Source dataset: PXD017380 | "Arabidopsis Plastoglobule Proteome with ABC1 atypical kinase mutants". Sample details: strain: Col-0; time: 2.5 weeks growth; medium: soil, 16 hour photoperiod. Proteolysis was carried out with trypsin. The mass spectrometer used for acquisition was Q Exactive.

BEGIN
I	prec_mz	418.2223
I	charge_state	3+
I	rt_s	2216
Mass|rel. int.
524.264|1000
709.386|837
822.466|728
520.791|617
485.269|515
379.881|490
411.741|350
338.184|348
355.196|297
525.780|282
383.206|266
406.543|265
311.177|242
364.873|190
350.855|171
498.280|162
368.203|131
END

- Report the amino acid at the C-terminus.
  That is arginine (R).

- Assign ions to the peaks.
  y2 (338.18); y3 (524.26); y4 (709.39); y4 2+ (355.20); y5 (822.47); y5 2+ (411.74); y6 2+ (485.27); y7 2+ (520.79); y8 3+ (379.88)

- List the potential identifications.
  DPAFLK(+57.02)WYR, good, 90%